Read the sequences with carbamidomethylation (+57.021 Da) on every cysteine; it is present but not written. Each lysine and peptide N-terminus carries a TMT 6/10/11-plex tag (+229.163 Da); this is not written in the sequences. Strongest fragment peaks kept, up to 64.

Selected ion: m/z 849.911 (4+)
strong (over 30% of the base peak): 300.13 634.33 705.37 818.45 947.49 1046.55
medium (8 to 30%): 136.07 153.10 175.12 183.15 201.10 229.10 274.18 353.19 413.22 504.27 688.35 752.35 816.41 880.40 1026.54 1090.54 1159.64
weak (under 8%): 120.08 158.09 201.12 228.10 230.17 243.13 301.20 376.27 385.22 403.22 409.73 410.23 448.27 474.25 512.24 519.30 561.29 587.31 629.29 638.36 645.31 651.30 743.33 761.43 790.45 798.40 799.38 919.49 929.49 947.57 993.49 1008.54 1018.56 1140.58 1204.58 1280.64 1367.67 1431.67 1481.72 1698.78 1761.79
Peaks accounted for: 175.12 (y1 +R), 274.18 (y2 +V), 403.22 (y3 +E), 504.27 (y4 +T), 651.30 (y5 +M[Oxidation]), 752.35 (y6 +T), 880.40 (y7 +Q), 993.49 (y8 +I), 1090.54 (y9 +P), 1204.58 (y10 +N), 301.20 (b1 +A), 448.27 (b2 +F), 519.30 (b3 +A), 634.33 (b4 +D), 705.37 (b5 +A), 818.45 (b6 +L), 947.49 (b7 +E), 1046.55 (b8 +V), 1159.64 (b9 +I), 158.09 (y1-NH3), 587.31 (y5-CH4SO), 688.35 (y6-CH4SO), 816.41 (y7-CH4SO), 1026.54 (y9-CH4SO), 1140.58 (y10-CH4SO), 1431.67 (y13-CH4SO), 1761.79 (y16-CH4SO), 929.49 (b7-H2O), 790.45 (a6), 919.49 (a7), 1018.56 (a8), 201.10 (internal PM-CO), 201.12 (internal LS), 229.10 (internal PM), 243.13 (internal LE), 300.13 (internal PMA), 413.22 (internal IPMA), 629.29 (internal PMALSE), 120.08 (immonium F), 230.17 (tag ion)
Putative peptide: AFADALEVIPMALSENSGM[Oxidation]NPIQTM[Oxidation]TEVR
Confidence in the match: 65%
Could also be: AFADALEVIPM[Oxidation]ALSENSGMNPIQTM[Oxidation]TEVR, probability 30%
The peaks do not settle the modification site.
Protein match: T-complex protein 1 subunit epsilon (Cct5, P80316)
Location: 450-478
Taxon: Mus musculus

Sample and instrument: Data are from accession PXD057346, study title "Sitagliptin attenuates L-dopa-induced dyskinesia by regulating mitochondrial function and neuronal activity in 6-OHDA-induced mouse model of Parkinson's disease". The origin of the sample is Mus musculus. Experimental condition: run type: fraction series; material: striatum; mixed conditions: vehicle + L-dopa and sitagliptin + L-dopa; fraction: fraction 09. Digest: trypsin. The peptide ions were fragmented by HCD; the mass spectrometer was Orbitrap Exploris 240.